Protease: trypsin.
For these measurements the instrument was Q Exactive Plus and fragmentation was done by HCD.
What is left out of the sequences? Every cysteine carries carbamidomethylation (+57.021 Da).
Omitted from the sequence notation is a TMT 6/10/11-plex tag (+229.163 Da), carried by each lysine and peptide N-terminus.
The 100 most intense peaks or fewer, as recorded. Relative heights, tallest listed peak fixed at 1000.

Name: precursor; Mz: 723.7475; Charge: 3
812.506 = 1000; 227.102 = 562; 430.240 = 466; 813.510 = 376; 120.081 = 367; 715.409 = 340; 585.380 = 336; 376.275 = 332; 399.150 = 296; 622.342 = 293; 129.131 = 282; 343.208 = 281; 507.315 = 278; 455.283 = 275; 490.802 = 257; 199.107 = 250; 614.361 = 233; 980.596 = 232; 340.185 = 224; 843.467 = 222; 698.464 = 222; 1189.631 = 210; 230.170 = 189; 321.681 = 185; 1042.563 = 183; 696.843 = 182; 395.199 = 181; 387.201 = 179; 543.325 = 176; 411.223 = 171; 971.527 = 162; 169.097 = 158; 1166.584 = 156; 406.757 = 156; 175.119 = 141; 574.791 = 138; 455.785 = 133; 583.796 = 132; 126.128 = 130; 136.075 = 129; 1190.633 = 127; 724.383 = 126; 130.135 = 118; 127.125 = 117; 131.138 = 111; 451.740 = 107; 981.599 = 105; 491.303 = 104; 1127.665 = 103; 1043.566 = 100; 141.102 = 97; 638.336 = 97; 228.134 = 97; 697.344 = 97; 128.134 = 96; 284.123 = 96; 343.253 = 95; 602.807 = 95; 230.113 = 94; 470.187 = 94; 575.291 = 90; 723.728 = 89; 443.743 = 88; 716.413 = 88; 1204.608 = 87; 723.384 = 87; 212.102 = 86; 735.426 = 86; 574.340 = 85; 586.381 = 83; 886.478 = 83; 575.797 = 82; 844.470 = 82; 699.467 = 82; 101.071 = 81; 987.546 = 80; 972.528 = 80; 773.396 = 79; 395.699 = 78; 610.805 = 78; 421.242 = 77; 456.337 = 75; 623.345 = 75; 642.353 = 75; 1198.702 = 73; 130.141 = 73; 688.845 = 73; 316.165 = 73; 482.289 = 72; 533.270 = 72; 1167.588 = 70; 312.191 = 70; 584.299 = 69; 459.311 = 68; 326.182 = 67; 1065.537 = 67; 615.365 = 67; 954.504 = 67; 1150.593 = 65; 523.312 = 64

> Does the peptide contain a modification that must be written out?
The answer is no.

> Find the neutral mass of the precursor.
2168.221 Da = 3 × (m/z − 1.00728).

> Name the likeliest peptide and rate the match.
* ILEINPAFAQQTALSPAR, 99%

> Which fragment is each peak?
Imm-Q (101.071), Imm-F (120.081), reporter (126.128), reporter (127.125), reporter (128.134), reporter (129.131), reporter (130.135), reporter (130.141), reporter (131.138), y1 (175.119), intact tag (230.170), int. PAF (316.165), y3-NH3 (326.182), y3 (343.208), b1 (343.253), int. PAFA (387.201), y4 (430.240), b2 (456.337), y5 (543.325), b3 (585.380), b3 isotope (586.381), y6 (614.361), y6 isotope (615.365), b4 (698.464), b4 isotope (699.467), y7 (715.409), y7 isotope (716.413), b5 (812.506), b5 isotope (813.510), y8 (843.467), y8 isotope (844.470), y9-NH3 (954.504), y9 (971.527), y9 isotope (972.528), b7 (980.596), b7 isotope (981.599), y10 (1042.563), y10 isotope (1043.566), b8 (1127.665), y11 (1189.631), y11 isotope (1190.633), b9 (1198.702)

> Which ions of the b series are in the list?
b1, b2, b3, b4, b5, b7, b8 and b9.

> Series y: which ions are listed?
y1, y3, y4, y5, y6, y7, y8, y9, y10 and y11.